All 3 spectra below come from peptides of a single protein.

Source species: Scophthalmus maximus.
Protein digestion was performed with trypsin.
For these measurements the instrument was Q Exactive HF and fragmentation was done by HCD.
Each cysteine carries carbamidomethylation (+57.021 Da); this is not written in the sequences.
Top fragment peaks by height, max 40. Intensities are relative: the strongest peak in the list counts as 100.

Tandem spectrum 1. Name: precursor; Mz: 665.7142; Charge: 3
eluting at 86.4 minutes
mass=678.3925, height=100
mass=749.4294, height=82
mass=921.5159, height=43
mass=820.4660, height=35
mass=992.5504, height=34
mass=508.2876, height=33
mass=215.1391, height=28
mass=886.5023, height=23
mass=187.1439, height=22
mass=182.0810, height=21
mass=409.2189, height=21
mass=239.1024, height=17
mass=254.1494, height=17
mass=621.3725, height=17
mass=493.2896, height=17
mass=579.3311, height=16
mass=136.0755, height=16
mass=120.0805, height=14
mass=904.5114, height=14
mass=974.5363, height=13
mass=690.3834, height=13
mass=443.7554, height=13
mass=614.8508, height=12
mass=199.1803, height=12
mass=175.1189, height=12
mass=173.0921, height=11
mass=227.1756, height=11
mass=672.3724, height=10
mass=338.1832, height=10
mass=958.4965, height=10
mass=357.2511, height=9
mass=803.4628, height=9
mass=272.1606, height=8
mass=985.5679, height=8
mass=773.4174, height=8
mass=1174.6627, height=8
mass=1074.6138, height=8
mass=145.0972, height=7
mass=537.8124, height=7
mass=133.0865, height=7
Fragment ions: y1 (175.12); y2 (338.18); y3 (409.22); y4 (508.29); y5 (621.37); y6 (678.39); y7 (749.43); y8 (820.47); y9 (921.52); y10 (992.55); b2 (215.14); b3 (272.16); b7 (690.38); b8 (803.46); b9 (904.51); b11 (1074.61); y10-H2O (974.54); y12-H2O (1174.66); b3-H2O (254.15); b7-H2O (672.37); b9-H2O (886.50); b10-H2O (985.57); a2 (187.14); int AT-CO (145.10); int AT (173.09); F immonium (120.08); Y immonium (136.08)
Best candidate: LTGLSAFLTVATAAGLVAYR 99%

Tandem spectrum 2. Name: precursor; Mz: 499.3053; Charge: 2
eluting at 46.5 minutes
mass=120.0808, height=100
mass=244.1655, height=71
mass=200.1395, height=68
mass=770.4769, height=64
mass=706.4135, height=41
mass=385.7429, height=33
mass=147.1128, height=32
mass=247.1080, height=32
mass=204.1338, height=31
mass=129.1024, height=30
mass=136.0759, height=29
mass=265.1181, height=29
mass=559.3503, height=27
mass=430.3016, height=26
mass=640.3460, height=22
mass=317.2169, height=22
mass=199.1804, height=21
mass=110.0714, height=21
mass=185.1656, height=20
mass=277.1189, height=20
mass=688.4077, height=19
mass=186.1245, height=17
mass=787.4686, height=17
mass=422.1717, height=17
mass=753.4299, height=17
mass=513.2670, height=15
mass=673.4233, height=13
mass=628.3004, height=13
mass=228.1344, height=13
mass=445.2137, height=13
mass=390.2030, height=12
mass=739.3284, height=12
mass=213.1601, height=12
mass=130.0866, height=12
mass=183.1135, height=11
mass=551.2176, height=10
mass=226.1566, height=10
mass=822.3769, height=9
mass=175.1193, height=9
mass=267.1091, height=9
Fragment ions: y1 (147.11); y4 (430.30); y5++ (244.17); y7 (673.42); y8 (770.48); y8++ (385.74); b2 (228.13); y1-H2O (129.10); y1-NH3 (130.09); a2 (200.14)
Best candidate: NLPSVGGLLK 99%

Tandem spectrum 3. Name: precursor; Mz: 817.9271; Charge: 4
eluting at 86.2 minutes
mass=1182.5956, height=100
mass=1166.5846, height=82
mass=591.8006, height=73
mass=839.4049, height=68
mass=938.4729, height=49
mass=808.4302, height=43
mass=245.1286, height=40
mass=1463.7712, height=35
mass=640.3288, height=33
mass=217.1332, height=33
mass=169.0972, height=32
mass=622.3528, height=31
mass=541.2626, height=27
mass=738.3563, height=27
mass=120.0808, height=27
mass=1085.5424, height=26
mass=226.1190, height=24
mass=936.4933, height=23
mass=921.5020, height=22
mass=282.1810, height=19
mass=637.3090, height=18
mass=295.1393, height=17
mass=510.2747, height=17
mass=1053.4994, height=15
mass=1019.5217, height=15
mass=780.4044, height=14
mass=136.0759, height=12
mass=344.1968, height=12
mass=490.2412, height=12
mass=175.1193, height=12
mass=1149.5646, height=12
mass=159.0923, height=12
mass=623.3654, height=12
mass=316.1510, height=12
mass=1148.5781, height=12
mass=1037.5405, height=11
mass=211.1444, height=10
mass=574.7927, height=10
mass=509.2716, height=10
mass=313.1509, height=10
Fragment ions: y1 (175.12); y3 (490.24); y4 (637.31); y5 (738.36); y6 (839.40); y7 (938.47); y8 (1085.54); y9 (1182.60); y9++ (591.80); y12 (1463.77); b2 (211.14); b6 (622.35); b7 (808.43); b8 (936.49); b9 (1037.54); b10 (1166.58); b9-H2O (1019.52); b10-H2O (1148.58); b10-NH3 (1149.56); int PA (169.10); int PF-CO (217.13); int PQ (226.12); int PF (245.13); int PAL (282.18); int PSQ-H2O (295.14); int PSQ (313.15); int SVE (316.15); int PFV (344.20); int PPSQV (509.27); int PQSVE (541.26); int PQSVEV (640.33); F immonium (120.08); W immonium (159.09)
Best candidate: IPPSQVWQTEPQSVEVPALPFVTTFWER 99%

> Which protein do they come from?
Amine oxidase (mao, A0A8D3DMT7).

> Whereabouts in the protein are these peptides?
IPPSQVWQTEPQSVEVPALPFVTTFWER (639-666), NLPSVGGLLK (667-676), LTGLSAFLTVATAAGLVAYR (677-696).

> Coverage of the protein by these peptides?
The sequence coverage is 58 of 703 residues, equal to 8%.